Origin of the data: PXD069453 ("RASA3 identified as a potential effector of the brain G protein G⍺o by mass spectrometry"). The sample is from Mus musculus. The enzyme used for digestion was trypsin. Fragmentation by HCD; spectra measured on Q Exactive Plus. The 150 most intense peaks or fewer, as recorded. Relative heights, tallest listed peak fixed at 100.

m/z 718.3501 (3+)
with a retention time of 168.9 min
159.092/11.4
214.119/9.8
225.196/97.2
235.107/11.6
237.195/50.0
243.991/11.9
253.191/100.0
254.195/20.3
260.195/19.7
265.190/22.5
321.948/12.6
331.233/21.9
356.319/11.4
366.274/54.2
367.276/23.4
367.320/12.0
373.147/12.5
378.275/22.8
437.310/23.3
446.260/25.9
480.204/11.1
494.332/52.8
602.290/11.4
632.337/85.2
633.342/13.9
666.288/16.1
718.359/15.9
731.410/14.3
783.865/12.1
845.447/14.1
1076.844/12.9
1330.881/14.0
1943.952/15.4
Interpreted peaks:
m/z 260.195: y2 +LK
m/z 331.233: y3 +A
m/z 446.260: y4 +D
m/z 632.337: y5 +W
m/z 731.410: y6 +V
m/z 845.447: y7 +N
m/z 253.191: b2 +[Delta:H(2)C(2)]-LL
m/z 366.274: b3 +L
m/z 437.310: b4 +A
m/z 494.332: b5 +G
m/z 225.196: a2
m/z 214.119: int NV
m/z 373.147: int WDA
m/z 159.092: immonium W
m/z 254.195: b2 iso1
m/z 367.276: b3 iso1
m/z 633.342: y5 iso1
Best hit: [Delta:H(2)C(2)]-LLLAGYDDFNC[Carbamidomethyl]NVWDALK
Est. probability: 0.90
PTMs: an acetaldehyde adduct on the N-terminus and carbamidomethylation on C11
Calculated mass: 2152.0299 Da
Mass error: -0.7 ppm
Cleavages seen: 10 of 17
From protein: Guanine nucleotide-binding protein G(I)/G(S)/G(T) subunit beta-1 (Gnb1, P62874)
Protein's organism: Mus musculus
Neutral mass: 2152.028 Da
Order not shown by the fragments: L1-L2, Y6-C11, L17-K18